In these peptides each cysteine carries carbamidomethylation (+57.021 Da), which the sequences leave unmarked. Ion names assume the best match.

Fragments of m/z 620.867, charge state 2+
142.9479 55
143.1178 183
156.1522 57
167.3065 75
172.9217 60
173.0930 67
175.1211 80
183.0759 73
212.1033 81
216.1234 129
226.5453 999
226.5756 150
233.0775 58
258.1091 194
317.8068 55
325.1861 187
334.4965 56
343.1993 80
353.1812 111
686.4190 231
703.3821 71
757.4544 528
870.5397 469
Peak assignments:
173.0930 → a2
175.1211 → y1
183.0759 → b2-H2O
258.1091 → b3
353.1812 → b4-H2O
686.4190 → y6
757.4544 → y7
870.5397 → y8
Matches: {"EAGIIAGLEVLR": "90%"}
Modifications: none
Chemical formula: C55H97N15O17
Calculated mass: 1239.7187 Da
Intensity explained: 43%
Bond coverage: 5 of 11
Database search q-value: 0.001
Precursor neutral mass: 1239.719 Da
Residues whose order the peaks leave open: E1-G3, G7-L11

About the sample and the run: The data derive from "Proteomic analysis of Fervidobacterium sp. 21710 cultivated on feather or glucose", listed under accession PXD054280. The study asks which enzymes the thermophilic anaerobic bacterium Fervidobacterium sp. 21710 uses to degrade chicken feather keratin. Cells were grown with feather or glucose as sole carbon source, and both the cellular proteome and the exoproteome were analysed by label-free shotgun proteomics and compared between feather and glucose cultures. Cleavage enzyme: trypsin. Instrument = Orbitrap Exploris 480.